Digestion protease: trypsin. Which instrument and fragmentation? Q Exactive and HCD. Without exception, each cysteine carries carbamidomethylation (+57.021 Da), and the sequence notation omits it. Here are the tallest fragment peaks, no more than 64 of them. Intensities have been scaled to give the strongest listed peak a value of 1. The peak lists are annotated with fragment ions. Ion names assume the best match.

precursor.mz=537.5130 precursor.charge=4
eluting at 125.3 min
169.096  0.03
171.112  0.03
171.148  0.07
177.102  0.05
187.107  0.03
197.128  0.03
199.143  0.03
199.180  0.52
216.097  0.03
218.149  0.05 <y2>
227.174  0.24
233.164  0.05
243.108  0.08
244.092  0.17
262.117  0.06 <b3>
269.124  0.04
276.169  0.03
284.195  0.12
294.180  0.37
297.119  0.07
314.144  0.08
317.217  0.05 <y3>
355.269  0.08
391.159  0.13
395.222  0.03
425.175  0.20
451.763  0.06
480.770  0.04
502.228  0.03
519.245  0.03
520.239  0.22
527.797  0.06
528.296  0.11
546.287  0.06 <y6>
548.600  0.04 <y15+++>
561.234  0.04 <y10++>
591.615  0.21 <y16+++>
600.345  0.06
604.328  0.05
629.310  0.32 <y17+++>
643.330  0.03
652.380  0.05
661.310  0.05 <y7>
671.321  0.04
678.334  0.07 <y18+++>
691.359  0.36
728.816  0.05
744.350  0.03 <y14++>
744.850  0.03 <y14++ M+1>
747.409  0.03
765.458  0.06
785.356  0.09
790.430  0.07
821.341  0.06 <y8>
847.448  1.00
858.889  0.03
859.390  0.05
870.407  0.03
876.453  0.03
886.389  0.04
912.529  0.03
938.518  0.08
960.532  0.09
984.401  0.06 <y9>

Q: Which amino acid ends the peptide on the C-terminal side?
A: K (lysine).

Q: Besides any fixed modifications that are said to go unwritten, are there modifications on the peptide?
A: Yes, list deamidation on N14.

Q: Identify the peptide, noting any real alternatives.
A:
- GGFIERPVAVHYCN[Deamidated]GGDVAK | 99%

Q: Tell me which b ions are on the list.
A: b3.

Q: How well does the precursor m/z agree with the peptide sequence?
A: From the calculated m/z, 537.5139, an error of -1.7 ppm follows.